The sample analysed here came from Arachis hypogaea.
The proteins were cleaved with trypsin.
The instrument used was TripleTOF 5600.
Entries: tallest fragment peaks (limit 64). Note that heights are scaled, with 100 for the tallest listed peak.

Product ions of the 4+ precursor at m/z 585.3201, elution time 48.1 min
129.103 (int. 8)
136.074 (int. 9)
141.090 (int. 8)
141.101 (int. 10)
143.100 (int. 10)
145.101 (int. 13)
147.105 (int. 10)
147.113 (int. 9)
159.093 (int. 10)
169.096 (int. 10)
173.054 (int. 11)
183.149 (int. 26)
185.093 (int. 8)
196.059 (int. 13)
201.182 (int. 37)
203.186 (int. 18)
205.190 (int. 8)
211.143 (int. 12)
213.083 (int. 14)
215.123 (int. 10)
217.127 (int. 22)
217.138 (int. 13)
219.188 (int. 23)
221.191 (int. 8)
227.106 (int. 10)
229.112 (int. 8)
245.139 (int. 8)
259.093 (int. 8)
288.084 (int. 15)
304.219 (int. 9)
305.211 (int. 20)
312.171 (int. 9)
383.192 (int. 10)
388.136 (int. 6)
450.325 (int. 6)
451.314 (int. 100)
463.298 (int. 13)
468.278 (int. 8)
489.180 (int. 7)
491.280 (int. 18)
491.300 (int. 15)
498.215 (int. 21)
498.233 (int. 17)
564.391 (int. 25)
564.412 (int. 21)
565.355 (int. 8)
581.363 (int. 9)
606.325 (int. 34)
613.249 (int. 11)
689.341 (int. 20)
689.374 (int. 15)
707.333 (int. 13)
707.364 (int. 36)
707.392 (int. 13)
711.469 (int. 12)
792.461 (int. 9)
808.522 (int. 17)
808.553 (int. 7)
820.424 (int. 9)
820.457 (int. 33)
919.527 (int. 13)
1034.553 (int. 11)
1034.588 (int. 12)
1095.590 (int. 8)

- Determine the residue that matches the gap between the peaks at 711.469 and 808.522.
  Gap 97.053: proline (P), residue mass 97.053.

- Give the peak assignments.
  159.093,imm W
451.314,y1
463.298,a1
491.300,b1
564.412,y2
606.325,b2
689.374,b3-H2O
707.364,b3
711.469,y3
792.461,a4
808.522,y4
820.457,b4
919.527,b5
1034.553,b6

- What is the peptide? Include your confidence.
  [+304.2054]-WN[+0.9840]TIVDPLNGDPFIK[+304.2054]
Certainty: very likely
Other contenders: none in contention